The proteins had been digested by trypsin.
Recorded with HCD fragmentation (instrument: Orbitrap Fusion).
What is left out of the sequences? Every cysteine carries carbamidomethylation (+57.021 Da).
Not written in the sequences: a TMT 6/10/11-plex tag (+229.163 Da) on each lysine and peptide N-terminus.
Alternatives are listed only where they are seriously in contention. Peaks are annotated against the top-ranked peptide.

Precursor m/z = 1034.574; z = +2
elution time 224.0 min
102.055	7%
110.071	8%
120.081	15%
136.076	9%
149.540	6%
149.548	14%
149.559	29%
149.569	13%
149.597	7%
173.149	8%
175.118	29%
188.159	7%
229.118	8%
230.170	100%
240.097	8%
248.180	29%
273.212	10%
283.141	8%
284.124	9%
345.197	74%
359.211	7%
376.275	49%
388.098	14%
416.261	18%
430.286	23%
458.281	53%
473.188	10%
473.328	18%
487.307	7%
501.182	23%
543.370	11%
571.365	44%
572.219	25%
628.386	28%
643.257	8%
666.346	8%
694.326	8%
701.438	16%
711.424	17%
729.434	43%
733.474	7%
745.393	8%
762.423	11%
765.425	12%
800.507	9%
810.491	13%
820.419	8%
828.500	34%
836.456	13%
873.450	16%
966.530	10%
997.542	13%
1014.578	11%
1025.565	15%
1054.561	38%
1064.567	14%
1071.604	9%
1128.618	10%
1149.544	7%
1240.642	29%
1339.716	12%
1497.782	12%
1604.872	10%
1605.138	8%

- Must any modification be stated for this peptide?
  No, nothing to report.

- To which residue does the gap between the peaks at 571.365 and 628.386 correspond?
  Observed 57.021, residue mass 57.021, matched to glycine (G).

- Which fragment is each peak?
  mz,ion
102.055,E immonium
175.118,y1
230.170,cleaved tag
283.141,int PAN
345.197,b1
416.261,y4
430.286,a2
458.281,b2
543.370,a3
571.365,b3
628.386,b4
701.438,a5
711.424,b5-H2O
729.434,b5
800.507,a6
810.491,b6-H2O
828.500,b6
997.542,y10
1014.578,b7
1025.565,prec-H2O++
1054.561,y11
1071.604,b8
1128.618,b9
1240.642,y12
1339.716,y13
1497.782,y15

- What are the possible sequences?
  DLLGTVWGGPANLEAVAR
Posterior probability: 0.99
Lower-ranked matches: -

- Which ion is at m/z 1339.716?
  Peak m/z 1339.716 -> y13: the last 13 residues (VWGGPANLEAVAR), charge 1+.

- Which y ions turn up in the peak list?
  y1, y4, y10, y11, y12, y13 and y15.

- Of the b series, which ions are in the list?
  b1, b2, b3, b4, b5, b6, b7, b8 and b9.